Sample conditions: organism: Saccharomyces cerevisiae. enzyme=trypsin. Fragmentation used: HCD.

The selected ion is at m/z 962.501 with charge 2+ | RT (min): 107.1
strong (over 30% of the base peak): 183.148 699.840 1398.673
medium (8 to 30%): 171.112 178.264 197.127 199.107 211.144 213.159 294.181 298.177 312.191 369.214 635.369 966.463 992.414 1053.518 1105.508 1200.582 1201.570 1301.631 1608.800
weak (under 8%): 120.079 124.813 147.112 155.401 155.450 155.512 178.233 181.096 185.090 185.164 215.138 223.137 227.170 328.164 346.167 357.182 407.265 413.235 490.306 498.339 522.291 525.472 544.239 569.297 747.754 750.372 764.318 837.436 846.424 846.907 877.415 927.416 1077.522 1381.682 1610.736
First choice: LTTPIPTFSESDLDIFK, high, 99%
Chemical formula: C89H138N18O29
Intensity explained: 67%
Bond coverage: 14 of 16
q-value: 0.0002
Marked peaks: imm(F) at 120.079, y(1) at 147.112, TP-CO internal at 171.112, TP-H2O internal at 181.096, PI-CO internal at 183.148, b(2)-H2O at 197.127, TP internal at 199.107, PI internal at 211.144, b(2) at 215.138, y(2) at 294.181, b(3)-H2O at 298.177, TPI internal at 312.191, y(3) at 407.265, b(4) at 413.235, y(4) at 522.291, y(5) at 635.369, y(12)^2 at 699.840, y(7) at 837.436, y(15)-H2O^2 at 846.424, y(15)-NH3^2 at 846.907, y(8) at 966.463, y(9) at 1053.518, y(10) at 1200.582, y(11) at 1301.631, y(12) at 1398.673, y(14) at 1608.800